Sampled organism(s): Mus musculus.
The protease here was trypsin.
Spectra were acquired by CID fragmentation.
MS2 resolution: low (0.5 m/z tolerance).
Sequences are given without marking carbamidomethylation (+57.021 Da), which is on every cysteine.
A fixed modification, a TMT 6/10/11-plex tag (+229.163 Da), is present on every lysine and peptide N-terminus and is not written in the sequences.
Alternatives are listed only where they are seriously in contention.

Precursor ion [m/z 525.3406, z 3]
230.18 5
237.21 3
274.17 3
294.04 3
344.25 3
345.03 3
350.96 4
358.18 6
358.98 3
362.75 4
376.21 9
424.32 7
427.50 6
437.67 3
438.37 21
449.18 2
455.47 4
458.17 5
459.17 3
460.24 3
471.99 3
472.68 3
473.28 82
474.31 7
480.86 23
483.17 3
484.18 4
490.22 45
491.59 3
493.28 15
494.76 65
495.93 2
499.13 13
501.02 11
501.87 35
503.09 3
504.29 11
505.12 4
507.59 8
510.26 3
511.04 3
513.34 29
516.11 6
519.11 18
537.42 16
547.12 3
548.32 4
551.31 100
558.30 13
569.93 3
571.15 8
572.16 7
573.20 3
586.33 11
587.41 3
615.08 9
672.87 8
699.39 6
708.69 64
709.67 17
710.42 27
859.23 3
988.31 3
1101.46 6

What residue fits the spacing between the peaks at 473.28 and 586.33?
The match is leucine or isoleucine (L/I): gap 113.05, residue mass 113.08.

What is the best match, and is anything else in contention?
- QCKLLPK (strong, 95%)

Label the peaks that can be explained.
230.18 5 unknown
237.21 3 unknown
274.17 3 unknown
294.04 3 unknown
344.25 3 unknown
345.03 3 unknown
350.96 4 unknown
358.18 6 unknown
358.98 3 unknown
362.75 4 unknown
376.21 9 y1
424.32 7 unknown
427.50 6 unknown
437.67 3 unknown
438.37 21 b3++
449.18 2 unknown
455.47 4 unknown
458.17 5 unknown
459.17 3 unknown
460.24 3 unknown
471.99 3 unknown
472.68 3 unknown
473.28 82 y2
474.31 7 y2 isotope
480.86 23 unknown
483.17 3 unknown
484.18 4 unknown
490.22 45 a2
491.59 3 unknown
493.28 15 unknown
494.76 65 b4++
495.93 2 unknown
499.13 13 unknown
501.02 11 unknown
501.87 35 unknown
503.09 3 unknown
504.29 11 unknown
505.12 4 unknown
507.59 8 unknown
510.26 3 unknown
511.04 3 unknown
513.34 29 unknown
516.11 6 unknown
519.11 18 unknown
537.42 16 unknown
547.12 3 unknown
548.32 4 unknown
551.31 100 b5++
558.30 13 unknown
569.93 3 unknown
571.15 8 unknown
572.16 7 unknown
573.20 3 unknown
586.33 11 y3
587.41 3 y3 isotope
615.08 9 unknown
672.87 8 unknown
699.39 6 y4
708.69 64 unknown
709.67 17 unknown
710.42 27 unknown
859.23 3 unknown
988.31 3 unknown
1101.46 6 unknown

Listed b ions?
b3, b4 and b5.

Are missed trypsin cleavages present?
Yes: after K3 (1 in all).